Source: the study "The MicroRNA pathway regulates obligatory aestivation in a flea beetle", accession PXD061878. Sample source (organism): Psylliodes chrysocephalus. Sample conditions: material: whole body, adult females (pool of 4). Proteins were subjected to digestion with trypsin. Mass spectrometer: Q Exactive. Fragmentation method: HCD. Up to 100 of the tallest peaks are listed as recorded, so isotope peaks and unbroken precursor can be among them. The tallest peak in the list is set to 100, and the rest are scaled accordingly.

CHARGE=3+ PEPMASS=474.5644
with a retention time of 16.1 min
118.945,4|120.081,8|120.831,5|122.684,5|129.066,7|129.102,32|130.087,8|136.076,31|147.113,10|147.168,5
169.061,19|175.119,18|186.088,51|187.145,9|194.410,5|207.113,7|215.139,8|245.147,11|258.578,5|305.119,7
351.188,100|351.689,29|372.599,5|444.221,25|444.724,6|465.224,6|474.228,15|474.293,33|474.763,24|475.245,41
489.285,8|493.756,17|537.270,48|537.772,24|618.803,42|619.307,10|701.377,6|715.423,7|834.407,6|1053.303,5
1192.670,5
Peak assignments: y1+ (175.12), y4+ (489.29), y4++ (245.15), y6+ (701.38), y6++ (351.19), y8++ (444.22), y9++ (493.76), y10++ (537.27), y11++ (618.80), b2+ (186.09), b2-NH3+ (169.06), imm(Y) (136.08), y6++ isotope (351.69), y8++ isotope (444.72), y10++ isotope (537.77), y11++ isotope (619.31)
Ranking:
  GQYSVADPDGTRR (almost certain)
Modifications: none; Molecular formula: C58H92N20O22; Calculated monoisotopic mass: 1420.6695 Da; Share of listed intensity explained: 62%; Cleavages seen: 7 of 12; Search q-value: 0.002; Species: Psylliodes chrysocephalus; Observed mass: 1420.671 Da; Order taken from the database: G1-Q2, A6-D7, P8-D9, G10-R12